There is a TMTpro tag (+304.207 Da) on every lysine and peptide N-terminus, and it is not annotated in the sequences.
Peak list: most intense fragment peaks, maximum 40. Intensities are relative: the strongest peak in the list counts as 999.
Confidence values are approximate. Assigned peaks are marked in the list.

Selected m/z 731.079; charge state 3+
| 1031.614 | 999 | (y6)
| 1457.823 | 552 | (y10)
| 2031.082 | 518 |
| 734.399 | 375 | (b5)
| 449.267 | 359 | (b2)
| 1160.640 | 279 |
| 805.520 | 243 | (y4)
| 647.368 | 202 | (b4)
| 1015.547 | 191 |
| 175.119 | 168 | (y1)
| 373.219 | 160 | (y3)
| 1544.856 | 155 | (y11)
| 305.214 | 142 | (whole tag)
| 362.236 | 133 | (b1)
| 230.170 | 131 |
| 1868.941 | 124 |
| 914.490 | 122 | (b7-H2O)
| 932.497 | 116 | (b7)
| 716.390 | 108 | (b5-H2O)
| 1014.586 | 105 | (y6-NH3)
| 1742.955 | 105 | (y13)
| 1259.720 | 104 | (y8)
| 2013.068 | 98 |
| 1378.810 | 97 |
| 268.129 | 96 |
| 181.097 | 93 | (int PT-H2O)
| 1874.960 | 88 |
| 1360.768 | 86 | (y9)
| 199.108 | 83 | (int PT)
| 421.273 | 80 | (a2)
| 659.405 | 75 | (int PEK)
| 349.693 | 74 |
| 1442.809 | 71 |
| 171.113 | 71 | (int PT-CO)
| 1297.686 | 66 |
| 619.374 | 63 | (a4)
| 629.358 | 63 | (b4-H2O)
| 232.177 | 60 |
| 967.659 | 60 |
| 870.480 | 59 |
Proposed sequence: GSPTSPTVEPEKPTR
Probability: 99%
Competing matches: none close
Modified residues: only the fixed ones
Molecular formula: C83[13C]14H161N21[15N]4O31
Monoisotopic mass: 2190.2141 Da
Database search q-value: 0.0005
Organism: Mus musculus
Neutral mass: 2190.215 Da

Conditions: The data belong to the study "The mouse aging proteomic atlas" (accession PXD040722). Species of origin: Mus musculus. Experimental condition: strain: C57BL/6J; genotype: wild type; mixed in run: ages 6, 15, 24 and 30 months. Proteolysis was carried out with trypsin. The spectra were recorded on Orbitrap Fusion Lumos.